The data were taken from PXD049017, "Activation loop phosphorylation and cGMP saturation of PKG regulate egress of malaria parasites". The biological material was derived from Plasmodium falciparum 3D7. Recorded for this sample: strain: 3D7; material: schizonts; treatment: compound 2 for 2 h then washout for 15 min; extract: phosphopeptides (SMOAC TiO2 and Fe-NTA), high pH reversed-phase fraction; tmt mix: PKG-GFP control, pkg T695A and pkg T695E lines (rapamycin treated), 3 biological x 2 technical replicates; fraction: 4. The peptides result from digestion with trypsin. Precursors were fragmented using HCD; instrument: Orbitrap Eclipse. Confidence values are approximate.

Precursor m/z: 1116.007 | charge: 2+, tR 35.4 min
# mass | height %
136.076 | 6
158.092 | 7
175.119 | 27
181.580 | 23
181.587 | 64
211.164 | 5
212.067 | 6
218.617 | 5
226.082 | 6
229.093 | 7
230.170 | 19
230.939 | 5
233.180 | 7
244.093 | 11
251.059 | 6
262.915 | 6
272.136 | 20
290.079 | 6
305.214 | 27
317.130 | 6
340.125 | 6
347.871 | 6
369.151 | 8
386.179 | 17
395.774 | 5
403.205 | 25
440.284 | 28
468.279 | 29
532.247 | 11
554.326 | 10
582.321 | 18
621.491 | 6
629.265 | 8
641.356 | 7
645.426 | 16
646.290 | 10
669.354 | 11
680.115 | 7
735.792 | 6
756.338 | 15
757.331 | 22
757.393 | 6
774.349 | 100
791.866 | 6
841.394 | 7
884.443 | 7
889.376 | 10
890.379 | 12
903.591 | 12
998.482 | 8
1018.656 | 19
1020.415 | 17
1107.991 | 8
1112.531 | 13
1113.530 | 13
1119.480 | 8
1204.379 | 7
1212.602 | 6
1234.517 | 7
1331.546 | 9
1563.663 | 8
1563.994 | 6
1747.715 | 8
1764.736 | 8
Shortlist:
- [TMTpro]-YNSTNNNVMDQNENNR (confident)
PTMs: a TMTpro tag on the N-terminus
Chemical formula: C82[13C]7H140N28[15N]2O35S
Explained intensity: 55%
Protein's organism: Plasmodium falciparum
Peak annotations:
  136.076 imm. Y
  158.092 y_1-NH3
  175.119 y_1
  229.093 internal NN
  244.093 internal DQ
  272.136 y_2-NH3
  305.214 cleaved tag
  386.179 y_3-NH3
  403.205 y_3
  440.284 a_1
  468.279 b_1
  532.247 y_4
  554.326 a_2
  582.321 b_2
  629.265 y_5-NH3
  641.356 a_3
  646.290 y_5
  669.354 b_3
  756.338 y_6-H2O
  774.349 y_6
  884.443 b_5
  889.376 y_7
  998.482 b_6
  1020.415 y_8
  1112.531 b_7
  1113.530 b_7+i
  1119.480 y_9